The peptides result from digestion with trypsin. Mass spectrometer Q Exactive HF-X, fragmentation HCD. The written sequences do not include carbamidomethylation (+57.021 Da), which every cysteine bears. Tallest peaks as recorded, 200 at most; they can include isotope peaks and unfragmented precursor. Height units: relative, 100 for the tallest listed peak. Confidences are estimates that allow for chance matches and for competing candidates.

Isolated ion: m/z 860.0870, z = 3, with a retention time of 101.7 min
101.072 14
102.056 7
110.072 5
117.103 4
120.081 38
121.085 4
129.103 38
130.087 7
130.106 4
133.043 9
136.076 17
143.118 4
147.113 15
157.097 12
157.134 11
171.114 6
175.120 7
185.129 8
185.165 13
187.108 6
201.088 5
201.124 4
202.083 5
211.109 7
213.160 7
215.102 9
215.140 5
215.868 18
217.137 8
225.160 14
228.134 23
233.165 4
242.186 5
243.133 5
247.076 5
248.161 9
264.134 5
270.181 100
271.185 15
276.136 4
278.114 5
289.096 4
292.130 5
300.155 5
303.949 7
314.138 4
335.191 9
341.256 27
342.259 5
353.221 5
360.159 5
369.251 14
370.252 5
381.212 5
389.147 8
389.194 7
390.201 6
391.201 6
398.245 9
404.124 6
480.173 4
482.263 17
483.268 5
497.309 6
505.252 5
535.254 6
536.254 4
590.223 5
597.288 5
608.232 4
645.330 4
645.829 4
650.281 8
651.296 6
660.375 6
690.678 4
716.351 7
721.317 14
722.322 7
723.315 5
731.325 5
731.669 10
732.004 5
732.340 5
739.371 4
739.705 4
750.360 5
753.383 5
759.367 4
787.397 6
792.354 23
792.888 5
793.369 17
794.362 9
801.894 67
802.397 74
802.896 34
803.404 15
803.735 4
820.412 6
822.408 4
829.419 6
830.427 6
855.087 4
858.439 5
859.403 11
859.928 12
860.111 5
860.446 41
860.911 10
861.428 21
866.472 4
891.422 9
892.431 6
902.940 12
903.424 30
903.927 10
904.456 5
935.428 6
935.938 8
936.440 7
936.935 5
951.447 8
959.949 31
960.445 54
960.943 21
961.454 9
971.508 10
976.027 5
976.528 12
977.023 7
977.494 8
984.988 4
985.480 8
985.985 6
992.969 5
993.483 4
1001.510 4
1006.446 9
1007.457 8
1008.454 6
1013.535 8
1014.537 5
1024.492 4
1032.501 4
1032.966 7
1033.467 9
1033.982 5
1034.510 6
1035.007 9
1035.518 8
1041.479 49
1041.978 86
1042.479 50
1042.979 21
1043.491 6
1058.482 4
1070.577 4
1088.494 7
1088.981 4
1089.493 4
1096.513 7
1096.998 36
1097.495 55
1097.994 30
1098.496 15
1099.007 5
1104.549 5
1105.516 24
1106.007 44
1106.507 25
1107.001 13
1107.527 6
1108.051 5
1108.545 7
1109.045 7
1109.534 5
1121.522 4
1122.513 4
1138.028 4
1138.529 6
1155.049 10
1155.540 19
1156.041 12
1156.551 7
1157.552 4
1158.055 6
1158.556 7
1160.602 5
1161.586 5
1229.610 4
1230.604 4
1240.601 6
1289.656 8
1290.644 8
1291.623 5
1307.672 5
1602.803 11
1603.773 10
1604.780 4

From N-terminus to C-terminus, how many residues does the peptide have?
The peptide has 22 residues.

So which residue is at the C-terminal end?
Lysine, symbol K.

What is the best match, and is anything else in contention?
1. VGLVQYNSDPTDEFFLRDFSTK, high, 99%

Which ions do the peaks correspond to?
Q immonium: 101.072
E immonium: 102.056
F immonium: 120.081
F immonium iso1: 121.085
a2: 129.103
y1-NH3: 130.087
a2 iso1: 130.106
Y immonium: 136.076
int. GL-CO: 143.118
y1: 147.113
b2: 157.097
int. GL: 171.114
int. LV-CO: 185.165
int. NS: 202.083
int. LV: 213.160
int. VQ: 228.134
a3: 242.186
y2: 248.161
int. QY-CO: 264.134
b3: 270.181
b3 iso1: 271.185
int. YN: 278.114
int. QY: 292.130
int. DPT: 314.138
y3: 335.191
a4: 341.256
a4 iso1: 342.259
b4: 369.251
b4 iso1: 370.252
int. VQY: 391.201
int. YNSD: 480.173
y4: 482.263
y4 iso1: 483.268
b5: 497.309
y5: 597.288
y10++: 645.330
y10++ iso1: 645.829
b6: 660.375
y6: 753.383
y13-H2O++: 792.888
y13++: 801.894
y13++ iso1: 802.397
y13++ iso2: 802.896
y13++ iso3: 803.404
y7: 866.472
y15++: 902.940
y16-NH3++: 951.447
y16++: 959.949
y16++ iso1: 960.445
y16++ iso2: 960.943
y8: 1013.535
y8 iso1: 1014.537
y17-NH3++: 1032.966
y17-NH3++ iso1: 1033.467
y17++: 1041.479
y17++ iso1: 1041.978
y17++ iso2: 1042.479
y17++ iso3: 1042.979
y18-H2O++: 1096.513
y18-NH3++: 1096.998
y18-NH3++ iso1: 1097.495
y18-NH3++ iso2: 1097.994
y18-NH3++ iso3: 1098.496
y18++: 1105.516
y19++: 1155.049
y9: 1160.602
y10: 1289.656
y13: 1602.803
Probably co-isolated: MIKPFFHSLCDKYSNVVFLEVDVDDCQDVAADCEVK (5+), giving y4 535.254, y5 650.281, y6 721.317, y7 792.354, y8 891.422